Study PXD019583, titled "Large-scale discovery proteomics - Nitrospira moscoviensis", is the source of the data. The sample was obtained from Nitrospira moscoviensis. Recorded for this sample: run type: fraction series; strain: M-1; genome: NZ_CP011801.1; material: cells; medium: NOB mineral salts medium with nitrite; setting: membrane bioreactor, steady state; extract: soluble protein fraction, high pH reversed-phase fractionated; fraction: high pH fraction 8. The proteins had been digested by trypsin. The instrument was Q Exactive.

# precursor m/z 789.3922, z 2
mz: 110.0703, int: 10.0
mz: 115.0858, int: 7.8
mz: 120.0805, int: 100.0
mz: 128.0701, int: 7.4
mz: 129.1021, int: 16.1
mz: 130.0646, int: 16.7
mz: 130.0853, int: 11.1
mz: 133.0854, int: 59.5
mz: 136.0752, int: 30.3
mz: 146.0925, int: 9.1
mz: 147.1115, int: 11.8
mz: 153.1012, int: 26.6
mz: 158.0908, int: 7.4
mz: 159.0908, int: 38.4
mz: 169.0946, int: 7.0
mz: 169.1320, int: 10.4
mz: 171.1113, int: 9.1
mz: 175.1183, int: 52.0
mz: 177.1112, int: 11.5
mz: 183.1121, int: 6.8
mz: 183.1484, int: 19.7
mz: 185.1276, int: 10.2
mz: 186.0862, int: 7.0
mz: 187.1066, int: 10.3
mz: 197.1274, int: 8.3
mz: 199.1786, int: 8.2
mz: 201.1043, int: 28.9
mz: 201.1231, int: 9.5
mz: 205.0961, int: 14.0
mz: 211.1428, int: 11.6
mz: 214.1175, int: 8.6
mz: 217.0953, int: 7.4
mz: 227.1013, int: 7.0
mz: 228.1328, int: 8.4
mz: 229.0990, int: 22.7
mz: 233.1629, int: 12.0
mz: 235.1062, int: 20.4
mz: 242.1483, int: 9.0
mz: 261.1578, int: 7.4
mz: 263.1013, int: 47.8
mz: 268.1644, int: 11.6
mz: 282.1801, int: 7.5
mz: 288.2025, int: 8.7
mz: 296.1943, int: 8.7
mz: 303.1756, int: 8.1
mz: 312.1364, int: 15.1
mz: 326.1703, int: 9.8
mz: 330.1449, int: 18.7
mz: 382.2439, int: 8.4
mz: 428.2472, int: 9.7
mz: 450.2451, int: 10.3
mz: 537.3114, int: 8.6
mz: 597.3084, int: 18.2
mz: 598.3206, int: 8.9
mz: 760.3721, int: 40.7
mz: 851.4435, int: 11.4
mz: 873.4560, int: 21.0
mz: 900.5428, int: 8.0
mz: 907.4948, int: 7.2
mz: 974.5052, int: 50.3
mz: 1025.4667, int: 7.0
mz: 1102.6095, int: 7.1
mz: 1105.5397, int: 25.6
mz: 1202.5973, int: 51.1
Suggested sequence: FDLPMTLYFFGAR
Chance of being right: 0.99
Mods: none
Monoisotopic mass: 1576.7748 Da
Precursor mass error: -3.2 ppm
Cleavages seen: 10 of 12
From protein: Lipoprotein (NITMOv2_1120, A0A0K2G9A4)
Taxon: Nitrospira moscoviensis
Measured neutral mass: 1576.770 Da
Fragment ions: 120.0805 (imm F); 175.1183 (y1); 1202.5973 (y10); 974.5052 (y8); 263.1013 (b2); 760.3721 (y6); 136.0752 (imm Y); 201.1043 (internal PM-28); 1105.5397 (y9); 229.0990 (internal PM); 873.4560 (y7); 235.1062 (a2); 183.1484 (internal LP-28); 330.1449 (internal PMT); 597.3084 (y5); 312.1364 (internal PMT-18); 205.0961 (internal FG); 211.1428 (internal LP); 450.2451 (y4); 326.1703 (internal DLP); 303.1756 (y3); 158.0908 (y1-17)